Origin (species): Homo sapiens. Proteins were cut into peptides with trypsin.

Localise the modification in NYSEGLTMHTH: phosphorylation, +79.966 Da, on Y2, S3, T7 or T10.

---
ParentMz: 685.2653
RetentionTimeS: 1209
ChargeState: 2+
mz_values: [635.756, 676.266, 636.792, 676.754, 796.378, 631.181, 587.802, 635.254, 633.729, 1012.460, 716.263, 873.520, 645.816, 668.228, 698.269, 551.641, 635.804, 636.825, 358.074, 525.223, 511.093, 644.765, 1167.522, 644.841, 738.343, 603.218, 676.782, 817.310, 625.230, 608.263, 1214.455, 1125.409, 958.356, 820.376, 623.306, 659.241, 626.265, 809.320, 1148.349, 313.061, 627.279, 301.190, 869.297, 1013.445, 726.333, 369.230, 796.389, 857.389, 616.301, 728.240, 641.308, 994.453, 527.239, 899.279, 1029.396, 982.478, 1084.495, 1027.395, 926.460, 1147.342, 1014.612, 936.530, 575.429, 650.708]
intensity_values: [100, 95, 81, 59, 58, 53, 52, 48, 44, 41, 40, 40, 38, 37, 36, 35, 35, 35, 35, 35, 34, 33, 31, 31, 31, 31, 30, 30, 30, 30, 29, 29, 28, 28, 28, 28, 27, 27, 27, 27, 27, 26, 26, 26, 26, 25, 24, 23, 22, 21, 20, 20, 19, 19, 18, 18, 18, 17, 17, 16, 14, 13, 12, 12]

The site turns out to be Y2: NY(+79.97)SEGLTMHTH. Y2 fits b2 at 358.074 and y9 at 1012.460; the alternative, S3, fails to. It is Y2, and not T7, that fits b5 at 631.181, y7 at 796.378 and y9 at 1012.460. A fit to b5 at 631.181, y7 at 796.378 and y9 at 1012.460 is obtained with Y2 and not with T10.

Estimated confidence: 99%
Peak assignments: 525.223: y4 | 626.265: y5 | 796.378: y7 | 1012.460: y9 | 358.074: b2 | 631.181: b5 | 1214.455: b10 | 608.263: y5-H2O | 994.453: y9-H2O | 958.356: b8-H2O | 676.266: parent-H2O^2+ | 676.754: parent-NH3^2+